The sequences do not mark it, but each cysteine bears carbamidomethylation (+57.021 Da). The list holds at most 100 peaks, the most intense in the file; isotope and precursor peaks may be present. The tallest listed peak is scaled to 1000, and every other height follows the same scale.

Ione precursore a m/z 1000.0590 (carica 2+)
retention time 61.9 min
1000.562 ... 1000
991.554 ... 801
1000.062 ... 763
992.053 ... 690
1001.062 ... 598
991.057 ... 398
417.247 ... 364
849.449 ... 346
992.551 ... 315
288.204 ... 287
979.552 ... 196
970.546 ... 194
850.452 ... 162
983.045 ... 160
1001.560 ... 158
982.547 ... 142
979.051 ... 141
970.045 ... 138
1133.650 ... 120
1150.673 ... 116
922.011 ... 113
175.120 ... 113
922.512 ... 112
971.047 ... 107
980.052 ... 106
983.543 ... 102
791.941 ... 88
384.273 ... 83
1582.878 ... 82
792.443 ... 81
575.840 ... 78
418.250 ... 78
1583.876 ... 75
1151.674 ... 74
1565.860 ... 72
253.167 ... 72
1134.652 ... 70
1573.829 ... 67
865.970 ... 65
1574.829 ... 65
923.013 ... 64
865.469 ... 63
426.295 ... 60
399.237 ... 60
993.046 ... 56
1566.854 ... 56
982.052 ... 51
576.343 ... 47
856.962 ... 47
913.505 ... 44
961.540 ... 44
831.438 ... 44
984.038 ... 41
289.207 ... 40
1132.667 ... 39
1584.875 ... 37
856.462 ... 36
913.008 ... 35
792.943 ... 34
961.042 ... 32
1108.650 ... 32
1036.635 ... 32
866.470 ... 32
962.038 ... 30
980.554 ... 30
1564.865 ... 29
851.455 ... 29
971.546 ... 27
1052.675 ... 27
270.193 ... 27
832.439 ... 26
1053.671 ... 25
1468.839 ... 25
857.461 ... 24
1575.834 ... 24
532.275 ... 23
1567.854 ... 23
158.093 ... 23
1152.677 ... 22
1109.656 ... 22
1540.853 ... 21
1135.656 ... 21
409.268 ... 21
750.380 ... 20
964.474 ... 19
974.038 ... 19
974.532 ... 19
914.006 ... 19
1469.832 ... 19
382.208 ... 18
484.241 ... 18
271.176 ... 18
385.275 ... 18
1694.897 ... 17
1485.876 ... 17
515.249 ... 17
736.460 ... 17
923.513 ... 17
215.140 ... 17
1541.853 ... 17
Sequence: LRRPVNVSLDVFADEIR (99%)
Chemical formula: C88H147N27O26 | Mass error: +1.2 ppm | Intensity explained: 79% | Bond coverage: 10 of 16 | Taxon: Homo sapiens | Measured neutral mass: 1998.103 Da | Stretches of unproven order: L1-R2, P4-N6, V7-L9, F12-A13
Interpreted peaks: 1000.562 = p^2 iso1; 991.554 = p-NH3^2; 1000.062 = p^2; 992.053 = p-NH3^2 iso1; 1001.062 = p^2 iso2; 991.057 = p-H2O^2; 417.247 = y3; 849.449 = y7; 992.551 = p-NH3^2 iso2; 288.204 = y2; 850.452 = y7 iso1; 1001.560 = p^2 iso3; 1133.650 = b10-NH3; 1150.673 = b10; 175.120 = y1; 791.941 = b14^2; 1582.878 = b14; 792.443 = b14^2 iso1; 575.840 = b10^2; 418.250 = y3 iso1; 1583.876 = b14 iso1; 1151.674 = b10 iso1; 1565.860 = b14-NH3; 253.167 = b2-NH3; 1134.652 = b10-NH3 iso1; 1573.829 = y14; 865.970 = y15^2 iso1; 1574.829 = y14 iso1; 865.469 = y15^2; 426.295 = b3; 399.237 = y3-H2O; 993.046 = p-NH3^2 iso3; 1566.854 = b14-NH3 iso1; 576.343 = b10^2 iso1; 856.962 = y15-NH3^2; 913.505 = b16^2 iso1; 831.438 = y7-H2O; 289.207 = y2 iso1; 1132.667 = b10-H2O; 1584.875 = b14 iso2; 856.462 = b15^2; 913.008 = b16^2; 792.943 = b14^2 iso2; 866.470 = y15^2 iso2; 1564.865 = b14-H2O; 851.455 = y7 iso2; 270.193 = b2; 832.439 = y7-H2O iso1; 857.461 = y15-NH3^2 iso1; 1575.834 = y14 iso2; 532.275 = y4; 1567.854 = b14-NH3 iso2; 158.093 = y1-NH3; 1152.677 = b10 iso2; 1135.656 = b10-NH3 iso2; 409.268 = b3-NH3; 750.380 = y6; 964.474 = y8; 914.006 = b16^2 iso2; 271.176 = y2-NH3; 1694.897 = b15-NH3; 515.249 = y4-NH3; 736.460 = b6

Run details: Sample origin: Homo sapiens. The protein sample was treated with trypsin for digestion. Fragmentation type: HCD.